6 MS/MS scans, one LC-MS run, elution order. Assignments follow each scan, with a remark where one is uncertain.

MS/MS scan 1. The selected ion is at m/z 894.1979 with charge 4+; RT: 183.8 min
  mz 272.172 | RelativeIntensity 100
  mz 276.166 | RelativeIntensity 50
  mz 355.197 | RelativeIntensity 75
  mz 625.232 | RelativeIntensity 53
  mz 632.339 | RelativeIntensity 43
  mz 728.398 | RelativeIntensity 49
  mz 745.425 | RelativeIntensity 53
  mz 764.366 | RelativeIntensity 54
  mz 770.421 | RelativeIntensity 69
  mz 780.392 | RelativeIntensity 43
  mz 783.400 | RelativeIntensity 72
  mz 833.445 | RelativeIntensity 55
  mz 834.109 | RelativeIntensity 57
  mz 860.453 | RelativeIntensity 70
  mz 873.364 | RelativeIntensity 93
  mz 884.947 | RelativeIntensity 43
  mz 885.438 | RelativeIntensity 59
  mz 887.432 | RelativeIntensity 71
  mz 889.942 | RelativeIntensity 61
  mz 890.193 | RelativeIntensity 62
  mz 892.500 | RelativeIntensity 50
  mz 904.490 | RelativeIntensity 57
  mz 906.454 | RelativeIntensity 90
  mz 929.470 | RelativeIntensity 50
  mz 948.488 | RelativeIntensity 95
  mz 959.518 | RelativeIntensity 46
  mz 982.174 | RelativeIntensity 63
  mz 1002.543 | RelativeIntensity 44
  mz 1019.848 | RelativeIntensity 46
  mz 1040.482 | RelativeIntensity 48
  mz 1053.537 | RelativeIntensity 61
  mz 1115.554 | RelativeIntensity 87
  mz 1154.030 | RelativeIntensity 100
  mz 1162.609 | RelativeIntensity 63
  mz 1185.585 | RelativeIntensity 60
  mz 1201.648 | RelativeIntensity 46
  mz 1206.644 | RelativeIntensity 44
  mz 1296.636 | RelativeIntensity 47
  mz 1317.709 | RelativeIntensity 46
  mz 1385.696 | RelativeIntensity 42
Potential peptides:
* VEGETNTDDLSPATHATTRPDIPLHALAMLETR selected as M+1	0.60
Annotation:
  mz 272.172 | RelativeIntensity 100 | ann ?
  mz 276.166 | RelativeIntensity 50 | ann y2
  mz 355.197 | RelativeIntensity 75 | ann ?
  mz 625.232 | RelativeIntensity 53 | ann ?
  mz 632.339 | RelativeIntensity 43 | ann ?
  mz 728.398 | RelativeIntensity 49 | ann ?
  mz 745.425 | RelativeIntensity 53 | ann ?
  mz 764.366 | RelativeIntensity 54 | ann ?
  mz 770.421 | RelativeIntensity 69 | ann ?
  mz 780.392 | RelativeIntensity 43 | ann ?
  mz 783.400 | RelativeIntensity 72 | ann ?
  mz 833.445 | RelativeIntensity 55 | ann y7
  mz 834.109 | RelativeIntensity 57 | ann ?
  mz 860.453 | RelativeIntensity 70 | ann ?
  mz 873.364 | RelativeIntensity 93 | ann ?
  mz 884.947 | RelativeIntensity 43 | ann ?
  mz 885.438 | RelativeIntensity 59 | ann ?
  mz 887.432 | RelativeIntensity 71 | ann ?
  mz 889.942 | RelativeIntensity 61 | ann ?
  mz 890.193 | RelativeIntensity 62 | ann ?
  mz 892.500 | RelativeIntensity 50 | ann ?
  mz 904.490 | RelativeIntensity 57 | ann y8
  mz 906.454 | RelativeIntensity 90 | ann ?
  mz 929.470 | RelativeIntensity 50 | ann ?
  mz 948.488 | RelativeIntensity 95 | ann ?
  mz 959.518 | RelativeIntensity 46 | ann y17-17^2
  mz 982.174 | RelativeIntensity 63 | ann ?
  mz 1002.543 | RelativeIntensity 44 | ann ?
  mz 1019.848 | RelativeIntensity 46 | ann y28^3
  mz 1040.482 | RelativeIntensity 48 | ann ?
  mz 1053.537 | RelativeIntensity 61 | ann y29^3
  mz 1115.554 | RelativeIntensity 87 | ann y31^3
  mz 1154.030 | RelativeIntensity 100 | ann ?
  mz 1162.609 | RelativeIntensity 63 | ann ?
  mz 1185.585 | RelativeIntensity 60 | ann ?
  mz 1201.648 | RelativeIntensity 46 | ann ?
  mz 1206.644 | RelativeIntensity 44 | ann y22^2
  mz 1296.636 | RelativeIntensity 47 | ann ?
  mz 1317.709 | RelativeIntensity 46 | ann ?
  mz 1385.696 | RelativeIntensity 42 | ann ?

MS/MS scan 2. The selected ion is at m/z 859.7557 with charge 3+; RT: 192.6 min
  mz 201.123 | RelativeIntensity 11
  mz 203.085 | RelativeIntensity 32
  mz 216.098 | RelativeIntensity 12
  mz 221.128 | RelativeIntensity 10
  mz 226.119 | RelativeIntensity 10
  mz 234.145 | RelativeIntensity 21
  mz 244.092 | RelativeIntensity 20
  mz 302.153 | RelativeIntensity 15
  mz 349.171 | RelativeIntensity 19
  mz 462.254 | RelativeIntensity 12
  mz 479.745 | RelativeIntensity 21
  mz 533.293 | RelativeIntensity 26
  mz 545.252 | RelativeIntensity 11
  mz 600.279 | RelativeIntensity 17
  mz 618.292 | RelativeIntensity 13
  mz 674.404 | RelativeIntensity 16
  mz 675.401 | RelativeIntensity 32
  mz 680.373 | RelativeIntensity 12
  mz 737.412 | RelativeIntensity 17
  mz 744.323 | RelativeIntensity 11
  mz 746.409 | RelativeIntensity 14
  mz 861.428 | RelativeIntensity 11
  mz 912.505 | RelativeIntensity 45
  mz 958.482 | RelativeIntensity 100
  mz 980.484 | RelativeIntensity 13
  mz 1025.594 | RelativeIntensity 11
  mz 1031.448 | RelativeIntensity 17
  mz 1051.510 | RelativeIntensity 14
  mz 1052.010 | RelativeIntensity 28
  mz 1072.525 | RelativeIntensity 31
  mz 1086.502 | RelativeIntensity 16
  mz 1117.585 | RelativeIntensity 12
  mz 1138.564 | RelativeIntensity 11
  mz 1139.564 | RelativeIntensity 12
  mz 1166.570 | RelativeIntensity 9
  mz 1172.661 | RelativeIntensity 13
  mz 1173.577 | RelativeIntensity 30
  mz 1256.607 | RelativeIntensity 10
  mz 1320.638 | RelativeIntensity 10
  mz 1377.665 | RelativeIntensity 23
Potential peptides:
* MAVTGGTPWAGGLGFTNPDNVALDSK selected as M+1	0.99
Molecular formula: C113H174N30O37S
Bonds covered: 15 of 25
Annotation:
  mz 201.123 | RelativeIntensity 11 | ann internal-VT
  mz 203.085 | RelativeIntensity 32 | ann b2
  mz 216.098 | RelativeIntensity 12 | ann internal-TN
  mz 221.128 | RelativeIntensity 10 | ann ?
  mz 226.119 | RelativeIntensity 10 | ann ?
  mz 234.145 | RelativeIntensity 21 | ann y2
  mz 244.092 | RelativeIntensity 20 | ann ?
  mz 302.153 | RelativeIntensity 15 | ann b3
  mz 349.171 | RelativeIntensity 19 | ann y3
  mz 462.254 | RelativeIntensity 12 | ann y4
  mz 479.745 | RelativeIntensity 21 | ann y9^2
  mz 533.293 | RelativeIntensity 26 | ann y5
  mz 545.252 | RelativeIntensity 11 | ann ?
  mz 600.279 | RelativeIntensity 17 | ann b7-18
  mz 618.292 | RelativeIntensity 13 | ann b7
  mz 674.404 | RelativeIntensity 16 | ann ?
  mz 675.401 | RelativeIntensity 32 | ann ?
  mz 680.373 | RelativeIntensity 12 | ann ?
  mz 737.412 | RelativeIntensity 17 | ann ?
  mz 744.323 | RelativeIntensity 11 | ann ?
  mz 746.409 | RelativeIntensity 14 | ann y7
  mz 861.428 | RelativeIntensity 11 | ann y8
  mz 912.505 | RelativeIntensity 45 | ann ?
  mz 958.482 | RelativeIntensity 100 | ann y9
  mz 980.484 | RelativeIntensity 13 | ann ?
  mz 1025.594 | RelativeIntensity 11 | ann ?
  mz 1031.448 | RelativeIntensity 17 | ann ?
  mz 1051.510 | RelativeIntensity 14 | ann ?
  mz 1052.010 | RelativeIntensity 28 | ann ?
  mz 1072.525 | RelativeIntensity 31 | ann y10
  mz 1086.502 | RelativeIntensity 16 | ann b12
  mz 1117.585 | RelativeIntensity 12 | ann ?
  mz 1138.564 | RelativeIntensity 11 | ann ?
  mz 1139.564 | RelativeIntensity 12 | ann ?
  mz 1166.570 | RelativeIntensity 9 | ann ?
  mz 1172.661 | RelativeIntensity 13 | ann ?
  mz 1173.577 | RelativeIntensity 30 | ann y11
  mz 1256.607 | RelativeIntensity 10 | ann b14
  mz 1320.638 | RelativeIntensity 10 | ann y12
  mz 1377.665 | RelativeIntensity 23 | ann y13

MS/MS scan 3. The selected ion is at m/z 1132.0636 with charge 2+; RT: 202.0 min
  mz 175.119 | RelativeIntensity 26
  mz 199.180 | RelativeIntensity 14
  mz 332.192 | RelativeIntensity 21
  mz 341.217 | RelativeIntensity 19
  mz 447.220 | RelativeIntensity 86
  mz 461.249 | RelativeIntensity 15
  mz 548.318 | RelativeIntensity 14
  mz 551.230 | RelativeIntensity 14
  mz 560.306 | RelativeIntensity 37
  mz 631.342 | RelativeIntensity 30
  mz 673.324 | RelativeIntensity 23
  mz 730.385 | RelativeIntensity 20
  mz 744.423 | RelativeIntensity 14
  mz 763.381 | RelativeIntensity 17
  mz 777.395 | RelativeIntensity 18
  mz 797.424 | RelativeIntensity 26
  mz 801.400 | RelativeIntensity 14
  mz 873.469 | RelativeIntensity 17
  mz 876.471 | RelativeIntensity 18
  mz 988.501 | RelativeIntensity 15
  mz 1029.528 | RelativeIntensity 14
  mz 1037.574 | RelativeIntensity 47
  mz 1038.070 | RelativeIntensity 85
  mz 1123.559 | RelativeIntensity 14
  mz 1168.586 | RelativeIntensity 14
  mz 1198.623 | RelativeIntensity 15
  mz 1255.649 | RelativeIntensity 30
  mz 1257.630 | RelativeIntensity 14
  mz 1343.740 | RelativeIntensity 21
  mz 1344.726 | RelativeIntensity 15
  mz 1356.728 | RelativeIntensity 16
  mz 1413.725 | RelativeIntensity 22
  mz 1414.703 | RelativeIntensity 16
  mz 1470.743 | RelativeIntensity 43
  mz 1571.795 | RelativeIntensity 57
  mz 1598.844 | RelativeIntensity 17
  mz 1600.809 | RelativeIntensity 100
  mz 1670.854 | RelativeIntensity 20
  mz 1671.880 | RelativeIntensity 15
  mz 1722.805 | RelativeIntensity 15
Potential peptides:
* YDVNGIPQLNLFNAEGDAVGR selected as M+1	0.25
* DGAFPNPGLDAVDQRLTAYSR	0.15
More than one peptide fits the precursor and some of the fragments.
Annotation (top candidate):
  mz 175.119 | RelativeIntensity 26 | ann y1
  mz 199.180 | RelativeIntensity 14 | ann ?
  mz 332.192 | RelativeIntensity 21 | ann ?
  mz 341.217 | RelativeIntensity 19 | ann ?
  mz 447.220 | RelativeIntensity 86 | ann ?
  mz 461.249 | RelativeIntensity 15 | ann ?
  mz 548.318 | RelativeIntensity 14 | ann ?
  mz 551.230 | RelativeIntensity 14 | ann ?
  mz 560.306 | RelativeIntensity 37 | ann ?
  mz 631.342 | RelativeIntensity 30 | ann ?
  mz 673.324 | RelativeIntensity 23 | ann ?
  mz 730.385 | RelativeIntensity 20 | ann ?
  mz 744.423 | RelativeIntensity 14 | ann ?
  mz 763.381 | RelativeIntensity 17 | ann ?
  mz 777.395 | RelativeIntensity 18 | ann ?
  mz 797.424 | RelativeIntensity 26 | ann ?
  mz 801.400 | RelativeIntensity 14 | ann ?
  mz 873.469 | RelativeIntensity 17 | ann ?
  mz 876.471 | RelativeIntensity 18 | ann ?
  mz 988.501 | RelativeIntensity 15 | ann ?
  mz 1029.528 | RelativeIntensity 14 | ann ?
  mz 1037.574 | RelativeIntensity 47 | ann ?
  mz 1038.070 | RelativeIntensity 85 | ann ?
  mz 1123.559 | RelativeIntensity 14 | ann ?
  mz 1168.586 | RelativeIntensity 14 | ann ?
  mz 1198.623 | RelativeIntensity 15 | ann ?
  mz 1255.649 | RelativeIntensity 30 | ann ?
  mz 1257.630 | RelativeIntensity 14 | ann ?
  mz 1343.740 | RelativeIntensity 21 | ann ?
  mz 1344.726 | RelativeIntensity 15 | ann ?
  mz 1356.728 | RelativeIntensity 16 | ann ?
  mz 1413.725 | RelativeIntensity 22 | ann ?
  mz 1414.703 | RelativeIntensity 16 | ann ?
  mz 1470.743 | RelativeIntensity 43 | ann b13-18
  mz 1571.795 | RelativeIntensity 57 | ann ?
  mz 1598.844 | RelativeIntensity 17 | ann ?
  mz 1600.809 | RelativeIntensity 100 | ann y15
  mz 1670.854 | RelativeIntensity 20 | ann ?
  mz 1671.880 | RelativeIntensity 15 | ann ?
  mz 1722.805 | RelativeIntensity 15 | ann ?

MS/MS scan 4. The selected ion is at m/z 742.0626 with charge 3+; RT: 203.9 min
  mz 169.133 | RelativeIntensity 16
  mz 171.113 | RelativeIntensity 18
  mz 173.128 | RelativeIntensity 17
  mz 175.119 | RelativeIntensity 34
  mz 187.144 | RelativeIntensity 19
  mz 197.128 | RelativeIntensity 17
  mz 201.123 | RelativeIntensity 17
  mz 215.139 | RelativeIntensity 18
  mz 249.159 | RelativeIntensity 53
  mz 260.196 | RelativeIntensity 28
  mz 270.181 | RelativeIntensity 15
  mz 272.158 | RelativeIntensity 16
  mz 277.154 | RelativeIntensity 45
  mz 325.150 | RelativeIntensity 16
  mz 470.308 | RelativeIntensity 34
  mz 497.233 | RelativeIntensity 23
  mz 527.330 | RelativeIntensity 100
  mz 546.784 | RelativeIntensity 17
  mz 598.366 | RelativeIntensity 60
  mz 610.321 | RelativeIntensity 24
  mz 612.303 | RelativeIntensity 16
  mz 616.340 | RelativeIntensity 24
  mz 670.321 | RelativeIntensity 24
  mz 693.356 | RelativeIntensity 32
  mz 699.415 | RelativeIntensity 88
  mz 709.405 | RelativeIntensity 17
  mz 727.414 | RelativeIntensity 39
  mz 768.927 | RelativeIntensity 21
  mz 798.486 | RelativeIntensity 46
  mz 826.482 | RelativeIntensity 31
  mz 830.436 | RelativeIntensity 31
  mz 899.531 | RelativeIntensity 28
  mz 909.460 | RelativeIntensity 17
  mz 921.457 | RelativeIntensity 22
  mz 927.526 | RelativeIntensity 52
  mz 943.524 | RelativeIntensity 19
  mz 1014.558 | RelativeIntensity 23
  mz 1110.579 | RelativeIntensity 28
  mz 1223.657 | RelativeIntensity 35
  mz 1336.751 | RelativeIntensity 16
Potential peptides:
* LYYTFPVGENLT[+27.9949]VTAGPVVR	0.30
* LYYTFPVGENLTVT[+27.9949]AGPVVR	0.05
The fragments leave the site open.
Annotation (top candidate):
  mz 169.133 | RelativeIntensity 16 | ann internal-PV-28
  mz 171.113 | RelativeIntensity 18 | ann ?
  mz 173.128 | RelativeIntensity 17 | ann internal-VT-28
  mz 175.119 | RelativeIntensity 34 | ann y1
  mz 187.144 | RelativeIntensity 19 | ann ?
  mz 197.128 | RelativeIntensity 17 | ann internal-PV
  mz 201.123 | RelativeIntensity 17 | ann internal-VT
  mz 215.139 | RelativeIntensity 18 | ann ?
  mz 249.159 | RelativeIntensity 53 | ann a2
  mz 260.196 | RelativeIntensity 28 | ann ?
  mz 270.181 | RelativeIntensity 15 | ann ?
  mz 272.158 | RelativeIntensity 16 | ann internal-VTA
  mz 277.154 | RelativeIntensity 45 | ann b2
  mz 325.150 | RelativeIntensity 16 | ann ?
  mz 470.308 | RelativeIntensity 34 | ann y4
  mz 497.233 | RelativeIntensity 23 | ann internal-PVGEN
  mz 527.330 | RelativeIntensity 100 | ann y5
  mz 546.784 | RelativeIntensity 17 | ann ?
  mz 598.366 | RelativeIntensity 60 | ann y6
  mz 610.321 | RelativeIntensity 24 | ann internal-PVGENL
  mz 612.303 | RelativeIntensity 16 | ann ?
  mz 616.340 | RelativeIntensity 24 | ann ?
  mz 670.321 | RelativeIntensity 24 | ann b5-18
  mz 693.356 | RelativeIntensity 32 | ann ?
  mz 699.415 | RelativeIntensity 88 | ann y7
  mz 709.405 | RelativeIntensity 17 | ann ?
  mz 727.414 | RelativeIntensity 39 | ann ?
  mz 768.927 | RelativeIntensity 21 | ann y15^2
  mz 798.486 | RelativeIntensity 46 | ann y8
  mz 826.482 | RelativeIntensity 31 | ann ?
  mz 830.436 | RelativeIntensity 31 | ann ?
  mz 899.531 | RelativeIntensity 28 | ann ?
  mz 909.460 | RelativeIntensity 17 | ann ?
  mz 921.457 | RelativeIntensity 22 | ann ?
  mz 927.526 | RelativeIntensity 52 | ann y9
  mz 943.524 | RelativeIntensity 19 | ann ?
  mz 1014.558 | RelativeIntensity 23 | ann ?
  mz 1110.579 | RelativeIntensity 28 | ann ?
  mz 1223.657 | RelativeIntensity 35 | ann ?
  mz 1336.751 | RelativeIntensity 16 | ann ?

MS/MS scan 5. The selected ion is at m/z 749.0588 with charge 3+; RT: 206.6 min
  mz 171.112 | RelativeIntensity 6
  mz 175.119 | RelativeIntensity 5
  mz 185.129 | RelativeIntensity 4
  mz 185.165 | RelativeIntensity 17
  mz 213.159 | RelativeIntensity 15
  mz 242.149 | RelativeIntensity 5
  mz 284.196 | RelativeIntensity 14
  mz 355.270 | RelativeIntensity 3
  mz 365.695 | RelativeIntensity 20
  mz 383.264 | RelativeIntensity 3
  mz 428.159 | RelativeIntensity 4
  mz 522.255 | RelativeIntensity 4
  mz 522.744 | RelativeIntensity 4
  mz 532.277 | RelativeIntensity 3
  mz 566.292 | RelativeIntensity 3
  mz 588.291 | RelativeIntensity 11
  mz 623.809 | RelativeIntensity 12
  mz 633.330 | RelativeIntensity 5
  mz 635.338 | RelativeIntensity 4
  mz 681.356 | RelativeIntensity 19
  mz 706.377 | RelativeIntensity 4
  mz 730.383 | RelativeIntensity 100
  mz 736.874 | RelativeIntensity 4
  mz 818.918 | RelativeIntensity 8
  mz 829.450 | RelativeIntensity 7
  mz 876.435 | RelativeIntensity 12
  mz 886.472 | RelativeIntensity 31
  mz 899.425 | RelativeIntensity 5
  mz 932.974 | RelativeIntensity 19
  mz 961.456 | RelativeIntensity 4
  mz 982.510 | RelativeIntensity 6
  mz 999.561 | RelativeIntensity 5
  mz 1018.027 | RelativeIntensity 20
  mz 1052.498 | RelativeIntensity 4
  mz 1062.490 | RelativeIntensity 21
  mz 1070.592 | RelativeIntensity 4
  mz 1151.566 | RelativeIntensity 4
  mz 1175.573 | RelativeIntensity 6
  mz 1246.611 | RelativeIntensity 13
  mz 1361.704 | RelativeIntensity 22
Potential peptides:
* C[+57.0215]LN[-17.0265]GLKETYIALGVPTQSAAR	0.70
Annotation:
  mz 171.112 | RelativeIntensity 6 | ann internal-GL
  mz 175.119 | RelativeIntensity 5 | ann y1
  mz 185.129 | RelativeIntensity 4 | ann internal-IA
  mz 185.165 | RelativeIntensity 17 | ann ?
  mz 213.159 | RelativeIntensity 15 | ann ?
  mz 242.149 | RelativeIntensity 5 | ann internal-ALG
  mz 284.196 | RelativeIntensity 14 | ann ?
  mz 355.270 | RelativeIntensity 3 | ann ?
  mz 365.695 | RelativeIntensity 20 | ann y7^2
  mz 383.264 | RelativeIntensity 3 | ann ?
  mz 428.159 | RelativeIntensity 4 | ann b4
  mz 522.255 | RelativeIntensity 4 | ann internal-KETY
  mz 522.744 | RelativeIntensity 4 | ann b9-18^2
  mz 532.277 | RelativeIntensity 3 | ann y5
  mz 566.292 | RelativeIntensity 3 | ann ?
  mz 588.291 | RelativeIntensity 11 | ann b10^2
  mz 623.809 | RelativeIntensity 12 | ann b11^2
  mz 633.330 | RelativeIntensity 5 | ann y6
  mz 635.338 | RelativeIntensity 4 | ann ?
  mz 681.356 | RelativeIntensity 19 | ann ?
  mz 706.377 | RelativeIntensity 4 | ann ?
  mz 730.383 | RelativeIntensity 100 | ann y7
  mz 736.874 | RelativeIntensity 4 | ann ?
  mz 818.918 | RelativeIntensity 8 | ann ?
  mz 829.450 | RelativeIntensity 7 | ann y8
  mz 876.435 | RelativeIntensity 12 | ann ?
  mz 886.472 | RelativeIntensity 31 | ann y9
  mz 899.425 | RelativeIntensity 5 | ann b8
  mz 932.974 | RelativeIntensity 19 | ann ?
  mz 961.456 | RelativeIntensity 4 | ann ?
  mz 982.510 | RelativeIntensity 6 | ann ?
  mz 999.561 | RelativeIntensity 5 | ann y10
  mz 1018.027 | RelativeIntensity 20 | ann ?
  mz 1052.498 | RelativeIntensity 4 | ann ?
  mz 1062.490 | RelativeIntensity 21 | ann b9
  mz 1070.592 | RelativeIntensity 4 | ann y11
  mz 1151.566 | RelativeIntensity 4 | ann ?
  mz 1175.573 | RelativeIntensity 6 | ann b10
  mz 1246.611 | RelativeIntensity 13 | ann b11
  mz 1361.704 | RelativeIntensity 22 | ann ?

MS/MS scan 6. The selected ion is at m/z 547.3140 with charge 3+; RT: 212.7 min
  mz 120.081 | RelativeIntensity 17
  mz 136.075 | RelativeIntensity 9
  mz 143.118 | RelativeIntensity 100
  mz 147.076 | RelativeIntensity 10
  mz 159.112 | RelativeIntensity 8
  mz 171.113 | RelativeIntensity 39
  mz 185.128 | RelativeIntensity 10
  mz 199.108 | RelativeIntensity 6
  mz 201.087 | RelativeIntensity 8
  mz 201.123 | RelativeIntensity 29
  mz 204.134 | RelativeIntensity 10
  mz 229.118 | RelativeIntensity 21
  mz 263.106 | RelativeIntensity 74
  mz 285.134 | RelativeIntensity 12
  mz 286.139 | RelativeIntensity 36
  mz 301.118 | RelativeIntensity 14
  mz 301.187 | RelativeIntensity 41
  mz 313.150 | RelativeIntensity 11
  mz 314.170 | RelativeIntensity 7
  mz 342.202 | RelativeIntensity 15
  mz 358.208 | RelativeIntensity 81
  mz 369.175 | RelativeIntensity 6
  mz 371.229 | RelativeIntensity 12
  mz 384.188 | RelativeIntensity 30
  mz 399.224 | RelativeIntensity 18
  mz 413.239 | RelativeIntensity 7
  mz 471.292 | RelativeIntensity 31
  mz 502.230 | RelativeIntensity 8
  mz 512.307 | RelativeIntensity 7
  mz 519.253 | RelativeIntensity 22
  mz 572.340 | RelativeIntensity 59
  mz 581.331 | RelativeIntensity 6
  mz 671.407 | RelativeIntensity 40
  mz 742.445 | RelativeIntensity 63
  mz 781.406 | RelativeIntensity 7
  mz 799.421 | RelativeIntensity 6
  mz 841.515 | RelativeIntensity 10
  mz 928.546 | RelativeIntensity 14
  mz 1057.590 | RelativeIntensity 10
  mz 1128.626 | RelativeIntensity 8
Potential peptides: unknown

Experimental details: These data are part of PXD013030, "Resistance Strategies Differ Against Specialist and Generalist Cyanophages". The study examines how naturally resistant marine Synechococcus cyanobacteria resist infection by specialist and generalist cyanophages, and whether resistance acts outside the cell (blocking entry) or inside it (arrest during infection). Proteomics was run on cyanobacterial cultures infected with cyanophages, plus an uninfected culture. Recorded for this sample: organism: Synechococcus; treatment: cyanophage infection. The proteins were cleaved with trypsin. MS instrument: Q Exactive | fragmentation: HCD.